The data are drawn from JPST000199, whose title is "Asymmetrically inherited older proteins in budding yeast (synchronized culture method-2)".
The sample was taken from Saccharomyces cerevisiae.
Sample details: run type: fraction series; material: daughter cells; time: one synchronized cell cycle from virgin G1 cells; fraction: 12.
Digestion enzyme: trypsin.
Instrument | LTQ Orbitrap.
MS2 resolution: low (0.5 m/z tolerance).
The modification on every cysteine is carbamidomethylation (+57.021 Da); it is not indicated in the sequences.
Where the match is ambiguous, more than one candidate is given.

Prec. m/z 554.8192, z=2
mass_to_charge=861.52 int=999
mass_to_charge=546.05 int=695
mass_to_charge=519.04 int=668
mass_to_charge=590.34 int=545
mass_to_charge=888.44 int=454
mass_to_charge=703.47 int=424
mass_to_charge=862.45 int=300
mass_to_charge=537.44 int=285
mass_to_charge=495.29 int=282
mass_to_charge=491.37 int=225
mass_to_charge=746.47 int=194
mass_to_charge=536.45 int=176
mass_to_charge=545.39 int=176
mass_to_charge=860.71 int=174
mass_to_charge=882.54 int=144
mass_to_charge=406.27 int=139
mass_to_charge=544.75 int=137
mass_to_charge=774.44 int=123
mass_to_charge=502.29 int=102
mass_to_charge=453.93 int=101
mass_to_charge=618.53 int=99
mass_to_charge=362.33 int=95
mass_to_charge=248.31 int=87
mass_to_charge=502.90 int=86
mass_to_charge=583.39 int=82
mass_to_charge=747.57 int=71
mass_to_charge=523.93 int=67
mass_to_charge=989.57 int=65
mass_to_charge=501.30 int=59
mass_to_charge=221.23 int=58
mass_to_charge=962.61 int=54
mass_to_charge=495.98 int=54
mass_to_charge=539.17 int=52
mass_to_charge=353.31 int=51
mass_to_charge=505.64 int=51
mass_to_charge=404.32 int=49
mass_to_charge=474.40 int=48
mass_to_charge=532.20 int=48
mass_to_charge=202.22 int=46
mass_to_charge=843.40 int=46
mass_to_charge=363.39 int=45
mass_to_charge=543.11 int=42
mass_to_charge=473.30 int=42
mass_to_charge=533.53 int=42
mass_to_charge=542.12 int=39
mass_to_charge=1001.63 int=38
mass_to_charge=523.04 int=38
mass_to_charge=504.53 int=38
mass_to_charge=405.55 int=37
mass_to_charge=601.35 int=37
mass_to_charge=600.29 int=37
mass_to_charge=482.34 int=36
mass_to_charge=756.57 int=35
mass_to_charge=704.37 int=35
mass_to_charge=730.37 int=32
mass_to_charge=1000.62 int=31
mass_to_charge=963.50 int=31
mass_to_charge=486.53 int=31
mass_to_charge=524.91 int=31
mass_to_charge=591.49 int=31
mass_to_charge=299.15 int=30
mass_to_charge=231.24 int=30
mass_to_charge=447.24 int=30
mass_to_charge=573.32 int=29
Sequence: LK(+6)DYTESLK(+6) (confidence 99%)
PTMs: a heavy SILAC label on K2 and a heavy SILAC label on K9
Formula: C37[13C]12H81N11O17
Error: +2.2 ppm
Matched intensity: 31%
Bonds covered: 5 of 8
Species: Saccharomyces cerevisiae
Order not shown by the fragments: L1-K2, S7-K9
Labelled peaks: b2-NH3 = 231.24 | b2 = 248.31 | y3 = 353.31 | y4 = 482.34 | precursor-H2O++ = 546.05 | y5 = 583.39 | y6 = 746.47 | y6 iso1 = 747.57 | b6 = 756.57 | y7 = 861.52 | y7 iso1 = 862.45